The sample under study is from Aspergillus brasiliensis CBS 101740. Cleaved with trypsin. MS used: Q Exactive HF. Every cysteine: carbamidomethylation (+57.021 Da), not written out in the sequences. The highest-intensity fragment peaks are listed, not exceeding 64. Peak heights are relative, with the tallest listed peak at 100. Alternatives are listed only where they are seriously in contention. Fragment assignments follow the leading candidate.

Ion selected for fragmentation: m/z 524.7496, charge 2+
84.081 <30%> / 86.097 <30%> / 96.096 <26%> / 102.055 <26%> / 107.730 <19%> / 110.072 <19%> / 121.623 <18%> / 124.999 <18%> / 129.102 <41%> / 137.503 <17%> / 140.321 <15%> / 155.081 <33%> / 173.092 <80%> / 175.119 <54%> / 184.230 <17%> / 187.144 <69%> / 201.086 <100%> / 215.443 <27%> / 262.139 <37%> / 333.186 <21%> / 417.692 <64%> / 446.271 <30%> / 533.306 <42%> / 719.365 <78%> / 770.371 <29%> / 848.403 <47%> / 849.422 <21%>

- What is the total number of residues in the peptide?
  10 residues in total.

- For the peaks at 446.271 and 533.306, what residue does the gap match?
  The spacing comes out at 87.035. That corresponds to serine (S), residue mass 87.032.

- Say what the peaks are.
  333.19 (y3 +SRA); 446.27 (y4 +L); 533.31 (y5 +S); 719.37 (y7 +GE); 848.40 (y8 +E); 201.09 (b2 +AE); 173.09 (a2); 86.10 (L/I immonium); 102.06 (E immonium)

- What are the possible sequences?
  AEEGESLSRA (0.99)

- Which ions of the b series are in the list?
  b2.